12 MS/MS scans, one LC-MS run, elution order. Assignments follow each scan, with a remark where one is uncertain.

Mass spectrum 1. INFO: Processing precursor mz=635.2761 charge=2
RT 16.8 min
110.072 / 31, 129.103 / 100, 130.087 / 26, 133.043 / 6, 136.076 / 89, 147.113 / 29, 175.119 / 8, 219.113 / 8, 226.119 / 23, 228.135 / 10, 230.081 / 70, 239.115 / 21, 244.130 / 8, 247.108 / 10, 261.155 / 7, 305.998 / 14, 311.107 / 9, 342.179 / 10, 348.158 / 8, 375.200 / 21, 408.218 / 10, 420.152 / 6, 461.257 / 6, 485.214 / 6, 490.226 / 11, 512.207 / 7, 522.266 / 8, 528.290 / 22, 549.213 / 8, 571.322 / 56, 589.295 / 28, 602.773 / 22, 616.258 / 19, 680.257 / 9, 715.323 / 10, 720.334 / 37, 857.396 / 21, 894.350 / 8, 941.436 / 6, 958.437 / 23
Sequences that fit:
1. YM[+15.9949]THMVDNNK via the M+1 peak | 99%
Modifications: oxidation on M2
Calculated mass: 1267.5325 Da
Share of listed intensity explained: 68%
Measured neutral mass: 1268.538 Da (M+1 peak)
Annotated peaks: {"147.113": "y1+ +K", "261.155": "y2+ +N", "375.200": "y3+ +N", "490.226": "y4+ +D", "589.295": "y5+ +V", "720.334": "y6+ +M", "857.396": "y7+ +H", "958.437": "y8+ +T", "311.107": "b2+ +YM[+15.9949]", "549.213": "b4+ +TH", "680.257": "b5+ +M", "894.350": "b7+ +VD", "129.103": "y1-H2O+", "130.087": "y1-NH3+", "244.130": "y2-NH3+", "247.108": "b2-CH4SO+", "348.158": "b3-CH4SO+", "485.214": "b4-CH4SO+", "616.258": "b5-CH4SO+", "715.323": "b6-CH4SO+", "602.773": "precursor-CH4SO++", "239.115": "int TH", "110.072": "immonium H", "136.076": "immonium Y"}

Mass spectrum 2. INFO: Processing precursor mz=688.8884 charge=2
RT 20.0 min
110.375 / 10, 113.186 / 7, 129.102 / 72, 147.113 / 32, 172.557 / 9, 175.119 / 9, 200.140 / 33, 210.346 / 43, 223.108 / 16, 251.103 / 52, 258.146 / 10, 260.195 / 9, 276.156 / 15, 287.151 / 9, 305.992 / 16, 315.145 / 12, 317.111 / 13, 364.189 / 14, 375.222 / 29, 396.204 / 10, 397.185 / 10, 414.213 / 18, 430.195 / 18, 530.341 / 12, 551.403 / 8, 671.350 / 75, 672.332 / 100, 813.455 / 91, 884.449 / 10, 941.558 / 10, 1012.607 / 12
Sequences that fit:
1. SYIAKPADVQRK via the M+1 peak | 99%
Modifications: none
Calculated mass: 1374.7619 Da
Share of listed intensity explained: 40%
Measured neutral mass: 1375.762 Da (M+1 peak)
Annotated peaks: {"147.113": "y1+ +K", "530.341": "y4+ +VQR", "813.455": "y7+ +PAD", "941.558": "y8+ +K", "1012.607": "y9+ +A", "251.103": "b2+ +SY", "364.189": "b3+ +I", "129.102": "y1-H2O+", "223.108": "a2+"}

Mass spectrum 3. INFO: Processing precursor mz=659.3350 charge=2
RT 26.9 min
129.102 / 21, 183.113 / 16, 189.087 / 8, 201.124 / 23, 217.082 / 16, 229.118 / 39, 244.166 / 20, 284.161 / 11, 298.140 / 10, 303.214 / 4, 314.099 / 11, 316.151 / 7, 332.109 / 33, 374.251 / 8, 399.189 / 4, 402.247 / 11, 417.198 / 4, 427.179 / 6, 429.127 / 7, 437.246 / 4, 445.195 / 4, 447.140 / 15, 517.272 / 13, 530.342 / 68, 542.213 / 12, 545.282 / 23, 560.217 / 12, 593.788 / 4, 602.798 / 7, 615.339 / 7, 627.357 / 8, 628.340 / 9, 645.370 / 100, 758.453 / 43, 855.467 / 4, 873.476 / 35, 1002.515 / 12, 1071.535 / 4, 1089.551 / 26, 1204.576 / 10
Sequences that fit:
1. LDSEDLN[+0.9840]GVARK | 99%
Modifications: deamidation on N7
Calculated mass: 1316.6572 Da
Precursor mass error: -1.3 ppm
Share of listed intensity explained: 83%
Measured neutral mass: 1316.655 Da
Annotated peaks: {"303.214": "y2+ +RK", "374.251": "y3+ +A", "530.342": "y5+ +GV", "645.370": "y6+ +N[+0.9840]", "758.453": "y7+ +L", "873.476": "y8+ +D", "437.246": "y8++", "1002.515": "y9+ +E", "1089.551": "y10+ +S", "545.282": "y10++", "1204.576": "y11+ +D", "602.798": "y11++", "229.118": "b2+ +LD", "316.151": "b3+ +S", "445.195": "b4+ +E", "560.217": "b5+ +D", "129.102": "y1-H2O+", "628.340": "y6-NH3+", "855.467": "y8-H2O+", "1071.535": "y10-H2O+", "593.788": "y11-H2O++", "298.140": "b3-H2O+", "427.179": "b4-H2O+", "542.213": "b5-H2O+", "201.124": "a2+", "417.198": "a4+", "189.087": "int SE-CO", "217.082": "int SE", "314.099": "int DSE-H2O", "332.109": "int DSE"}

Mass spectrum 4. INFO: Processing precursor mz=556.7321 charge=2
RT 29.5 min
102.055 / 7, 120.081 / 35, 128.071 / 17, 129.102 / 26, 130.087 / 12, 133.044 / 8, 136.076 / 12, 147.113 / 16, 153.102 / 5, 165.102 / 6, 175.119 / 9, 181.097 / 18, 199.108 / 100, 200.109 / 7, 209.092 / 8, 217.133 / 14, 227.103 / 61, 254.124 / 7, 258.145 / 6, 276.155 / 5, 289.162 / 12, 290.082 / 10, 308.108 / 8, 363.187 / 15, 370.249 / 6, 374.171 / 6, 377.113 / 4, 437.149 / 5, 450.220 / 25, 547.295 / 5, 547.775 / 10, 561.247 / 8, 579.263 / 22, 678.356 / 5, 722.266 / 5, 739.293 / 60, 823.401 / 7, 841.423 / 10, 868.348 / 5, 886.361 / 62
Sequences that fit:
1. [+26.0157]-EAFC[+57.0215]ESSEK | 90%
Modifications: an acetaldehyde adduct on the N-terminus and carbamidomethylation on C4
Calculated mass: 1111.4492 Da
Precursor mass error: +0.4 ppm
Share of listed intensity explained: 81%
Measured neutral mass: 1111.450 Da
Annotated peaks: {"147.113": "y1+ +K", "276.155": "y2+ +E", "363.187": "y3+ +S", "450.220": "y4+ +S", "579.263": "y5+ +E", "739.293": "y6+ +C[+57.0215]", "886.361": "y7+ +F", "227.103": "b2+ +[+26.0157]-EA", "374.171": "b3+ +F", "129.102": "y1-H2O+", "130.087": "y1-NH3+", "258.145": "y2-H2O+", "561.247": "y5-H2O+", "722.266": "y6-NH3+", "868.348": "y7-H2O+", "209.092": "b2-H2O+", "128.071": "a1+", "199.108": "a2+", "290.082": "int C[+57.0215]E", "308.108": "int FC[+57.0215]", "377.113": "int C[+57.0215]ES", "437.149": "int FC[+57.0215]E", "102.055": "immonium E", "120.081": "immonium F", "133.044": "immonium C(cam)", "200.109": "a2+ iso1"}

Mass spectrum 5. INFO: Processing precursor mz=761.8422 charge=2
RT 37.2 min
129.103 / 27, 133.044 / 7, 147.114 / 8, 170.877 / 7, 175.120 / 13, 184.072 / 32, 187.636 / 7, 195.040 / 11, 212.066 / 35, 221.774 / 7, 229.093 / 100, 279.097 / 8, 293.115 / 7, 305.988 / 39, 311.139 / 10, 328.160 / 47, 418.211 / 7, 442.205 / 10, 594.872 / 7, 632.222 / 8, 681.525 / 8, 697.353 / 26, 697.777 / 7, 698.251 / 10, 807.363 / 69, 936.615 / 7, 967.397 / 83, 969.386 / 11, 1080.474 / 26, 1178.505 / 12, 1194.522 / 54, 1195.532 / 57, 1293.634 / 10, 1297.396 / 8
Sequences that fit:
1. NNVNIC[+57.0215]PYENER via the M+1 peak | 99%
Modifications: carbamidomethylation on C6
Calculated mass: 1520.6678 Da
Share of listed intensity explained: 67%
Measured neutral mass: 1521.670 Da (M+1 peak)
Annotated peaks: {"175.120": "y1+ +R", "418.211": "y3+ +NE", "807.363": "y6+ +PYE", "967.397": "y7+ +C[+57.0215]", "1080.474": "y8+ +I", "1194.522": "y9+ +N", "229.093": "b2+ +NN", "328.160": "b3+ +V", "442.205": "b4+ +N", "212.066": "b2-NH3+", "311.139": "b3-NH3+", "293.115": "int YE", "133.044": "immonium C(cam)", "1195.532": "y9+ iso1"}

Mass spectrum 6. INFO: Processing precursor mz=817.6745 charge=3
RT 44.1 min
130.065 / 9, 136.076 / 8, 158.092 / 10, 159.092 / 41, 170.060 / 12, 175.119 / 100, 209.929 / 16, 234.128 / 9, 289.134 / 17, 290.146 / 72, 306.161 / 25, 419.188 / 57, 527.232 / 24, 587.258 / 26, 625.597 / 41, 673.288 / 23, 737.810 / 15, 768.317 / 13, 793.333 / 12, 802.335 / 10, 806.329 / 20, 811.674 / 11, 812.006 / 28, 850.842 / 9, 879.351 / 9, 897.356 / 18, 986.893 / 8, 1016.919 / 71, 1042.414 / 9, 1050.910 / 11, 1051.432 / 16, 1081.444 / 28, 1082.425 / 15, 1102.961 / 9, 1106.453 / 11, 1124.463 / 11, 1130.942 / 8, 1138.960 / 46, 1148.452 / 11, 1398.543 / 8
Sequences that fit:
1. WFQN[+0.9840]DREEYEREAYDEDR | 60%
2. WFQ[+0.9840]NDREEYEREAYDEDR | 30%
Measured neutral mass: 2450.002 Da
Annotated peaks, taking the likeliest candidate: {"175.119": "y1+ +R", "290.146": "y2+ +D", "419.188": "y3+ +E", "768.317": "y6+ +AYD", "897.356": "y7+ +E", "527.232": "y8++ +R", "673.288": "y10++ +YE", "737.810": "y11++ +E", "802.335": "y12++ +E", "1106.453": "b8+", "1398.543": "b10+ +YE", "1016.919": "b15++", "1081.444": "b16++ +E", "1138.960": "b17++ +D", "158.092": "y1-NH3+", "879.351": "y7-H2O+", "793.333": "y12-H2O++", "986.893": "y15-NH3++", "1050.910": "y16-NH3++", "1124.463": "y17-NH3++", "306.161": "a2+", "811.674": "precursor-H2O+++", "812.006": "precursor-NH3+++", "136.076": "immonium Y", "159.092": "immonium W"}

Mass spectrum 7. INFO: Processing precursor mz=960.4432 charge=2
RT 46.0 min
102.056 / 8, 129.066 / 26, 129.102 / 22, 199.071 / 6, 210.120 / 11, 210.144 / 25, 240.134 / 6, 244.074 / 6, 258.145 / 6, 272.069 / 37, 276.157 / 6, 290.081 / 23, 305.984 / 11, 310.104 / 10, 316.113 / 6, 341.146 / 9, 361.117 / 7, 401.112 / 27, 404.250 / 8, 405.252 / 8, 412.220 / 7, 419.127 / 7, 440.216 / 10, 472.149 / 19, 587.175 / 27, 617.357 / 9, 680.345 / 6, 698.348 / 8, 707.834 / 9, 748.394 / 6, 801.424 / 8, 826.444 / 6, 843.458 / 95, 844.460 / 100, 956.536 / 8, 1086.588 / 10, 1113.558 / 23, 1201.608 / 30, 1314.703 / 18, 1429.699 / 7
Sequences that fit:
1. EC[+57.0215]EADLDEIPENVKEK via the M+2 peak | 90%
Modifications: carbamidomethylation on C2
Calculated mass: 1916.8673 Da
Share of listed intensity explained: 65%
Measured neutral mass: 1918.872 Da (M+2 peak)
Annotated peaks: {"276.157": "y2+ +EK", "404.250": "y3+ +K", "617.357": "y5+ +NV", "843.458": "y7+ +PE", "956.536": "y8+ +I", "290.081": "b2+ +EC[+57.0215]", "419.127": "b3+ +E", "129.102": "y1-H2O+", "258.145": "y2-H2O+", "826.444": "y7-NH3+", "272.069": "b2-H2O+", "401.112": "b3-H2O+", "472.149": "b4-H2O+", "587.175": "b5-H2O+", "102.056": "a1+", "316.113": "int EAD", "341.146": "int PEN", "361.117": "int C[+57.0215]EA", "440.216": "int PENV", "844.460": "y7+ iso1"}

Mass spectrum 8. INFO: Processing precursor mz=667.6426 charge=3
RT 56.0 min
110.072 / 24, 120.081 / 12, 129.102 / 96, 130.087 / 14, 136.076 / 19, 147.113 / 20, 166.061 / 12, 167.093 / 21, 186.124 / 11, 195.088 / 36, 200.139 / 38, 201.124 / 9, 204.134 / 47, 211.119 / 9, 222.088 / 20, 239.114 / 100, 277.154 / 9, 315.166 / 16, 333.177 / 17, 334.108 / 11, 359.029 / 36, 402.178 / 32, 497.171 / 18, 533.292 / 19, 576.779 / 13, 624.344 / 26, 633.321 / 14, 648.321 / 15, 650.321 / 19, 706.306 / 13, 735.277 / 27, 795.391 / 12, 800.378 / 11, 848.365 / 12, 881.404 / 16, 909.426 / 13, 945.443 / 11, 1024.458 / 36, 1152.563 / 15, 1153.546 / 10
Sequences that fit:
1. THYSMDIKDNFDSLEGK via the M+1 peak | 99%
Modifications: none
Calculated mass: 1998.8993 Da
Share of listed intensity explained: 73%
Measured neutral mass: 1999.906 Da (M+1 peak)
Annotated peaks: {"147.113": "y1+ +K", "204.134": "y2+ +G", "333.177": "y3+ +E", "167.093": "y3++", "533.292": "y5+ +SL", "648.321": "y6+ +D", "795.391": "y7+ +F", "909.426": "y8+ +N", "1024.458": "y9+ +D", "1152.563": "y10+ +K", "576.779": "y10++", "633.321": "y11++ +I", "881.404": "y15++", "239.114": "b2+ +TH", "402.178": "b3+ +Y", "735.277": "b6+ +SMD", "848.365": "b7+ +I", "129.102": "y1-H2O+", "130.087": "y1-NH3+", "186.124": "y2-H2O+", "315.166": "y3-H2O+", "211.119": "a2+", "201.124": "int SL", "334.108": "int SMD", "497.171": "int YSMD", "110.072": "immonium H", "120.081": "immonium F", "136.076": "immonium Y"}

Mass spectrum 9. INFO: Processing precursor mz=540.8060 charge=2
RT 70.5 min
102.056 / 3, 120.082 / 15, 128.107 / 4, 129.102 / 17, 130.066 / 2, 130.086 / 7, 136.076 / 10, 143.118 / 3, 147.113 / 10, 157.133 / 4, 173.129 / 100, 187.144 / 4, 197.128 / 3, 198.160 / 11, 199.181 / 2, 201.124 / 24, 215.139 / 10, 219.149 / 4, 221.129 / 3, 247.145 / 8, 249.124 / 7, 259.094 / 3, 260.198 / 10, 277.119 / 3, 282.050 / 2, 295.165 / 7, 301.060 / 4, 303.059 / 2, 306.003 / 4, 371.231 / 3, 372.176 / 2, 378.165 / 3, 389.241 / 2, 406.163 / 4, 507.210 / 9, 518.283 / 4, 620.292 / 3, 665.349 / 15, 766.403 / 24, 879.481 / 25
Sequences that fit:
1. SIITFEELK via the M+1 peak | 99%
Modifications: none
Calculated mass: 1078.5910 Da
Share of listed intensity explained: 82%
Measured neutral mass: 1079.597 Da (M+1 peak)
Annotated peaks: {"147.113": "y1+ +K", "260.198": "y2+ +L", "389.241": "y3+ +E", "518.283": "y4+ +E", "665.349": "y5+ +F", "766.403": "y6+ +T", "879.481": "y7+ +I", "201.124": "b2+ +SI", "129.102": "y1-H2O+", "130.086": "y1-NH3+", "371.231": "y3-H2O+", "173.129": "a2+", "187.144": "int IT-CO", "197.128": "int IT-H2O", "215.139": "int IT", "221.129": "int TF-CO", "249.124": "int TF", "259.094": "int EE", "277.119": "int FE", "372.176": "int EEL", "378.165": "int TFE", "406.163": "int FEE", "507.210": "int TFEE", "102.056": "immonium E", "120.082": "immonium F"}

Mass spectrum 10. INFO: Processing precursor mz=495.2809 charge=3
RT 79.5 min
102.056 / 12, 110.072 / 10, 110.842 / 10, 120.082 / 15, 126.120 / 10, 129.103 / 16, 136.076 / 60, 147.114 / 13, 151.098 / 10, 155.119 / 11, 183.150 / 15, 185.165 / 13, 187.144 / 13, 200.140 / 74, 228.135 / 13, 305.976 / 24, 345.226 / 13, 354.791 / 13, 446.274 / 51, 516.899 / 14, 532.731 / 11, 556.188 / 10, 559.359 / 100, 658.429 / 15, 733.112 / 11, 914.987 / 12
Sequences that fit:
1. NISPIDNAVLTIGR via the M+1 peak | 90%
Modifications: none
Calculated mass: 1481.8202 Da
Share of listed intensity explained: 47%
Measured neutral mass: 1482.821 Da (M+1 peak)
Annotated peaks: {"345.226": "y3+ +IGR", "446.274": "y4+ +T", "559.359": "y5+ +L", "658.429": "y6+ +V", "228.135": "b2+ +NI", "200.140": "a2+"}

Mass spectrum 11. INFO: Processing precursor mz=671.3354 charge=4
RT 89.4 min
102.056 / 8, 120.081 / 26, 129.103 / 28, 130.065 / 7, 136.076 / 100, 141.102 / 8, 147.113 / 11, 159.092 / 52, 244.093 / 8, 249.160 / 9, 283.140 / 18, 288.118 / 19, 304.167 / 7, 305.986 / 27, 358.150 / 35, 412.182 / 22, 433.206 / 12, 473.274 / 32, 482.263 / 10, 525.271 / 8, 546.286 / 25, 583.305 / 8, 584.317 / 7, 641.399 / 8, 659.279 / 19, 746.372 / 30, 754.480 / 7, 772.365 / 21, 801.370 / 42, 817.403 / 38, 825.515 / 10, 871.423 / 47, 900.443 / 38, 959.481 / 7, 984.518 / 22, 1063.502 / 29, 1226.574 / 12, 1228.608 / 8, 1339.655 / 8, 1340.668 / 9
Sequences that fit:
1. VDRTDVDVYYIPANELAAELGNDK via the M+2 peak | 90%
Modifications: none
Calculated mass: 2679.3028 Da
Share of listed intensity explained: 53%
Measured neutral mass: 2681.312 Da (M+2 peak)
Annotated peaks: {"147.113": "y1+ +K", "433.206": "y4+ +GND", "546.286": "y5+ +L", "746.372": "y7+ +AE", "817.403": "y8+ +A", "801.370": "b7+", "900.443": "b8+ +V", "1063.502": "b9+ +Y", "1226.574": "b10+ +Y", "1339.655": "b11+ +I", "129.103": "y1-H2O+", "959.481": "b17-NH3++", "1340.668": "precursor++", "244.093": "int NE", "283.140": "int PAN", "412.182": "int PANE", "102.056": "immonium E", "136.076": "immonium Y"}

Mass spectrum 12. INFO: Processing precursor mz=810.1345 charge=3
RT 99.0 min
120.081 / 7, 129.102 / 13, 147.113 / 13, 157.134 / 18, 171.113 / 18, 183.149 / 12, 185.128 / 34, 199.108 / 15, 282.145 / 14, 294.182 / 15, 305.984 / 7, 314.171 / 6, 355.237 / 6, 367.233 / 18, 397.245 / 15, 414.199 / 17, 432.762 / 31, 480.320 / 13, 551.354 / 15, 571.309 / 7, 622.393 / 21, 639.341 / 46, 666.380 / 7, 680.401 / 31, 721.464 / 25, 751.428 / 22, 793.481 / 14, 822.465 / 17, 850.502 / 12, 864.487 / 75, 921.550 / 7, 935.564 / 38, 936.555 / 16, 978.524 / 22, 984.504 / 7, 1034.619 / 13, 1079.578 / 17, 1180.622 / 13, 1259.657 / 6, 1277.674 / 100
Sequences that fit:
1. IAEPVGVLSAVIPTTNPTSTAIFK via the M+2 peak | 90%
Modifications: none
Calculated mass: 2425.3468 Da
Share of listed intensity explained: 56%
Measured neutral mass: 2427.382 Da (M+2 peak)
Annotated peaks: {"147.113": "y1+ +K", "294.182": "y2+ +F", "864.487": "y8+", "978.524": "y9+ +N", "1079.578": "y10+ +T", "1180.622": "y11+ +T", "1277.674": "y12+ +P", "639.341": "y12++", "185.128": "b2+ +IA", "314.171": "b3+ +E", "666.380": "b7+", "129.102": "y1-H2O+", "1259.657": "y12-H2O+", "157.134": "a2+", "171.113": "int AV", "199.108": "int PT", "414.199": "int PTTN", "571.309": "int PTSTAI", "120.081": "immonium F"}

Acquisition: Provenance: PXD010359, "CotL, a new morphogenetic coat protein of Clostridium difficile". The sample under study is from Clostridioides difficile 630. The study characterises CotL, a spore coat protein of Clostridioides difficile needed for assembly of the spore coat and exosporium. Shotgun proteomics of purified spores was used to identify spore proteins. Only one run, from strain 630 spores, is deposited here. Conditions of this sample: strain: 630; material: spores; extract: total spore proteins, urea 8 M. Digested with trypsin. Setup: Q Exactive HF, HCD.